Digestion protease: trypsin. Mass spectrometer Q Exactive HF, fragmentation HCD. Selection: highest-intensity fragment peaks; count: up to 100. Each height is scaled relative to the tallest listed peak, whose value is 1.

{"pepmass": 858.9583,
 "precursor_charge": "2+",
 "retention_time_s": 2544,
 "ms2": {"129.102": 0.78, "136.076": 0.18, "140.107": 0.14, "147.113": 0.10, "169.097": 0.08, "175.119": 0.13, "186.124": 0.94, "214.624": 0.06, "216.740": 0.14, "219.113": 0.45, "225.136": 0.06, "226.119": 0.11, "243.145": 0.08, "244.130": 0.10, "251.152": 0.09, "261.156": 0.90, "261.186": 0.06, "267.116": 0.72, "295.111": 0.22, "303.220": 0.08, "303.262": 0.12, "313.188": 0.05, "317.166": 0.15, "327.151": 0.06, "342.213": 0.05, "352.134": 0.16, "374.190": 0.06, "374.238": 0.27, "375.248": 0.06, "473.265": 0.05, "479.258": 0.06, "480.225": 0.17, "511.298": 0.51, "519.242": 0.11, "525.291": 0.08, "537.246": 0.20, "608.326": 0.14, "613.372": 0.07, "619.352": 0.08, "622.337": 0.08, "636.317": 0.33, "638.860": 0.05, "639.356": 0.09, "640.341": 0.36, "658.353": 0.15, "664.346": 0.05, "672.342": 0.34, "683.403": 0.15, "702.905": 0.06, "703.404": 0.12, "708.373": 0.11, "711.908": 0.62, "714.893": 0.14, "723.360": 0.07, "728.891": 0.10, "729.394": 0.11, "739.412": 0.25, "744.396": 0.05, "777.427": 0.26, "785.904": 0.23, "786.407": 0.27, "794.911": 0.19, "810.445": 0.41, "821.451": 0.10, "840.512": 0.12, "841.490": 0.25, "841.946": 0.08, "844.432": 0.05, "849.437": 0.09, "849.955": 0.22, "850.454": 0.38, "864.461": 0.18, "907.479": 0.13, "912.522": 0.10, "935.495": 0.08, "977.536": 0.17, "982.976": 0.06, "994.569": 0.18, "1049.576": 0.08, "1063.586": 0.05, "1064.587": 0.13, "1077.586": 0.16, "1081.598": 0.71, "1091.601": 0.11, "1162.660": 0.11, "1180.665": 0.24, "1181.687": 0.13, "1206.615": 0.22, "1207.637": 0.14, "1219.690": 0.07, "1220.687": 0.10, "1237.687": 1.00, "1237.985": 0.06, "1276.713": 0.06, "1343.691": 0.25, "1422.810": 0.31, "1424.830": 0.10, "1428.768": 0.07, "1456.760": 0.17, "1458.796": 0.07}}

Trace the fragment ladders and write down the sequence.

Precursor: m/z 858.9583; charge: 2+; neutral mass: 1715.902 Da.

Stepping through the y ions from the C-terminus, beginning from water plus a proton (19.018):
y1 147.113: +128.095 = K
y2 261.156: +114.043 = N
y3 374.238: +113.082 = L/I
y4 511.298: +137.060 = H
y5 640.341: +129.043 = E
y6 739.412: +99.071 = V
y7 810.445: +71.033 = A
y? 994.569: +184.124 = a mass that would fit A + L/I
y? 1081.598: +87.029 = S
y? 1180.665: +99.067 = V
y? 1237.687: +57.022 = G
y? 1422.810: +185.123 = a mass that would fit G + K
From the final y ion to the whole peptide (MH+): 294.10 = a mass that would fit F + M(+15.99), or M + Y

Series: b; read from: N-terminus; start: a proton (1.007):
b2 295.111: +294.104 = a mass that would fit F + M(+15.99), or M + Y
b3 352.134: +57.023 = G
b4 480.225: +128.091 = K
b5 537.246: +57.021 = G
b6 636.317: +99.071 = V
b7 723.360: +87.043 = S
b? 907.479: +184.119 = a mass that would fit A + L/I
b? 1077.586: +170.107 = a mass that would fit A + V, or G + L/I
b? 1206.615: +129.029 = E
b? 1343.691: +137.076 = H
b? 1456.760: +113.069 = L/I
From the final b ion to the whole peptide (MH+ minus water): 242.14 = a mass that would fit E + L/I, or K + N

These singly charged ions give only part of the sequence: {294.104}GKGVS{184.119}AVEHLNK. Each L may be isoleucine.

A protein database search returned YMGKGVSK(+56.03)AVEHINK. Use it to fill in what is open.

The gap of 294.104 is YM, calculated 294.104.
The gap of 184.119 is K(+56.03), calculated 184.121.
The peptide's calculated mass is 1715.903 Da.

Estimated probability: 0.90
Labelled peaks: 1237.687 y11, 186.124 int GK, 261.156 y2, 129.102 y1-H2O, 267.116 a2, 1081.598 y9, 711.908 y13++, 511.298 y4, 810.445 y7, 850.454 parent-NH3++, 640.341 y5, 672.342 b12++, 636.317 b6, 1422.810 y13, 374.238 y3, 786.407 b14++ iso1, 777.427 y14++, 739.412 y6, 1343.691 b12, 1180.665 y10, 785.904 b14++, 295.111 b2, 1206.615 b11, 849.955 parent-H2O++, 537.246 b5, 136.076 Imm-Y, 994.569 y8, 1456.760 b13, 977.536 y8-NH3, 480.225 b4, 352.134 b3, 1077.586 b10, 683.403 y12++, 317.166 int MGK, 608.326 a6, 907.479 b8, 1064.587 y9-NH3, 703.404 y13-NH3++, 519.242 b5-H2O, 729.394 b13++ iso1, 1162.660 y10-H2O, 1220.687 y11-H2O iso1, 728.891 b13++, 244.130 y2-NH3, 147.113 y1, 251.152 int HI, 1049.576 a10, 622.337 y5-H2O, 619.352 y11++, 243.145 y2-H2O, 1219.690 y11-H2O, 1428.768 a13, 723.360 b7, 702.905 y13-H2O++, 479.258 int VEHI, 1063.586 y9-H2O, 342.213 int GKGV